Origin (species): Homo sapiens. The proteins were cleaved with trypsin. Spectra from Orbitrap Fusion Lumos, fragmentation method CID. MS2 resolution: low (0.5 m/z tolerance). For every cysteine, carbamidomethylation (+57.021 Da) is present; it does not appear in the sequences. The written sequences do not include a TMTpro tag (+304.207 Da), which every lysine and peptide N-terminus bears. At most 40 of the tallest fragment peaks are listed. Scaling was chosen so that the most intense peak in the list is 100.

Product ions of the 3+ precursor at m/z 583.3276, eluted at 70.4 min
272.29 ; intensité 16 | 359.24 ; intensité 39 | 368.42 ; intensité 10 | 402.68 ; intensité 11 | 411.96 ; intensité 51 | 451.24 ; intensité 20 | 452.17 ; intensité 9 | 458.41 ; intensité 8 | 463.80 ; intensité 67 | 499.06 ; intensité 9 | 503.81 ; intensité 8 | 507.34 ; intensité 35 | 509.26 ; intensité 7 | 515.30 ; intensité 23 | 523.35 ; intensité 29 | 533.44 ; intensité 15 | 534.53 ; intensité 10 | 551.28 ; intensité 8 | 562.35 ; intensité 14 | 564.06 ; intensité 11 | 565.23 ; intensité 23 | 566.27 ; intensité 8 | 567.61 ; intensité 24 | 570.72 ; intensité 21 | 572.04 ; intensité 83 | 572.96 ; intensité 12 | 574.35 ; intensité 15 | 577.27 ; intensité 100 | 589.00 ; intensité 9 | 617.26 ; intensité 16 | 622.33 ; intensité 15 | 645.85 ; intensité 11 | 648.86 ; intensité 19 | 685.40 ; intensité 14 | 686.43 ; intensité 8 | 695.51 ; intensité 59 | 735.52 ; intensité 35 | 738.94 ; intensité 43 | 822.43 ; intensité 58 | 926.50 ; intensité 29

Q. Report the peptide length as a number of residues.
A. 15 amino acid residues.

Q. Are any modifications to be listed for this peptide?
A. Modified: yes (oxidation on M1).

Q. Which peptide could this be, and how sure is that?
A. M(ox)GLLSPSGIGGVSPR (secure, 99%)

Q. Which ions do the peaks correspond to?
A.
ion	m/z
y2	272.29
y3	359.24
y4	458.41
y10++	463.80
b7++	503.81
y11++	507.34
b2	509.26
y5	515.30
b8-H2O++	523.35
y12++	564.06
p-H2O+++	577.27
b9++	589.00
b10++	617.26
b3	622.33
b11++	645.85
y14++	648.86
y7	685.40
b12++	695.51
b4	735.52
b13++	738.94
b5	822.43
y10	926.50

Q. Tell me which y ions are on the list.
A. y2, y3, y4, y5, y7, y10, y11, y12 and y14.